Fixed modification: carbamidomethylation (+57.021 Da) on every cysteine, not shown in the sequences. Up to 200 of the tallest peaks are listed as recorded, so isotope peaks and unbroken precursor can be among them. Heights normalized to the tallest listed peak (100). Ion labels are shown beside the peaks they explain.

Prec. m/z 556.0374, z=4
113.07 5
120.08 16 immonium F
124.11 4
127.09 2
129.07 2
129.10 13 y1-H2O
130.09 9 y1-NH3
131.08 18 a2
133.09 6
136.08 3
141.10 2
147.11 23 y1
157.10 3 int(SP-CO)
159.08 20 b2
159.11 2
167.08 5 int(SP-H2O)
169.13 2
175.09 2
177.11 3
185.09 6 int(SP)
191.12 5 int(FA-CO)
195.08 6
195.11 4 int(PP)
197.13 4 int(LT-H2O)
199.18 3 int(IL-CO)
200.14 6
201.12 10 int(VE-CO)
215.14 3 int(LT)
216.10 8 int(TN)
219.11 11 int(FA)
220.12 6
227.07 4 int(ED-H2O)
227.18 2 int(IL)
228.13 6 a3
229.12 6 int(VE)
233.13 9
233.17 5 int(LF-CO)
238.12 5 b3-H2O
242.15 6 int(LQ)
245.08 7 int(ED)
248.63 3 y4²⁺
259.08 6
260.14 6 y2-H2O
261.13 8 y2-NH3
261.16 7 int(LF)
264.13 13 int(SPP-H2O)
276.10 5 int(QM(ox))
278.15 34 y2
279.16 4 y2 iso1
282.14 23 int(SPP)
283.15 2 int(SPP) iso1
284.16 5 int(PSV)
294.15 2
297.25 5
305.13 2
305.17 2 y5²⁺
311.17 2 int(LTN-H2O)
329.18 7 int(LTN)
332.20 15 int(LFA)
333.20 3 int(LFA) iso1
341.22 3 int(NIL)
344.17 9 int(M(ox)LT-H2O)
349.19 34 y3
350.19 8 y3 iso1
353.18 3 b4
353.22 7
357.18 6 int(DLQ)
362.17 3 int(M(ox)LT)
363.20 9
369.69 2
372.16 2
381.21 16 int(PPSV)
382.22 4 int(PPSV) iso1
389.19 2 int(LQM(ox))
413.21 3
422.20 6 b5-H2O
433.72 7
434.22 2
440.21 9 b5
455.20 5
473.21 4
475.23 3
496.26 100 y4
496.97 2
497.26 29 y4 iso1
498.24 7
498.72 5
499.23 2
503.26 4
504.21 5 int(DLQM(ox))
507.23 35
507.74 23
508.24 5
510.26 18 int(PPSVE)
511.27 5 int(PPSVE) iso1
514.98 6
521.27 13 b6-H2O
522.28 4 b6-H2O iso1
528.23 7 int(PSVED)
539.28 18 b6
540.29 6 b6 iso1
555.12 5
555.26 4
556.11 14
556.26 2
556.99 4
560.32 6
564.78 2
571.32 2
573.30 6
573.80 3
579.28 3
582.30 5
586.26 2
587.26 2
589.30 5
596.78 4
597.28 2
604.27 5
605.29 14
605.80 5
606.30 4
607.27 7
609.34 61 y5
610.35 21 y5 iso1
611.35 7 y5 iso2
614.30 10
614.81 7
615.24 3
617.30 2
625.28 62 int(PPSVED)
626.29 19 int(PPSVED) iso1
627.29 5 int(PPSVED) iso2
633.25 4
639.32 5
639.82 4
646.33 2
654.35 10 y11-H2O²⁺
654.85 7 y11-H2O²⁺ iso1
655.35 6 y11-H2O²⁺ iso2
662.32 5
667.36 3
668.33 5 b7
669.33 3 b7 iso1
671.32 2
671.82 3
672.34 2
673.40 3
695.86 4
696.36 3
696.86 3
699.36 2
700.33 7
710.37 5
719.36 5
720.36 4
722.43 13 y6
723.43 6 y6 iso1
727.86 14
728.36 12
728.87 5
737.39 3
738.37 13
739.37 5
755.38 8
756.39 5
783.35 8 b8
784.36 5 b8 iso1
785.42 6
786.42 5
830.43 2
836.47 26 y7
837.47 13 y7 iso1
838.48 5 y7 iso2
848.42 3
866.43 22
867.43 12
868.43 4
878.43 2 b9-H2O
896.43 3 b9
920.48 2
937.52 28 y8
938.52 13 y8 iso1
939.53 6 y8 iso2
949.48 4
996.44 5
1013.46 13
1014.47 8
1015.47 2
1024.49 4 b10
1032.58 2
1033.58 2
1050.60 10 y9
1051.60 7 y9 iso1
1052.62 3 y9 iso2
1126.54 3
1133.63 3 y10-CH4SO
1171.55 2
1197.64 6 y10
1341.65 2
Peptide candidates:
1) ASPPSVEDLQM(ox)LTNILFAMK	very high, 99%
Chemical formula: C98H161N23O31S2
Calculated mass: 2220.1170 Da
Error: +1.6 ppm
Share of listed intensity explained: 64%
Bonds covered: 17 of 19
Protein match: Fasciculation and elongation protein zeta-1 (FEZ1, Q99689)
Taxon: Homo sapiens
Order not shown by the fragments: A1-S2

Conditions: Organism(s): Homo sapiens. Digestion enzyme: trypsin. MS2 fragmentation method: HCD.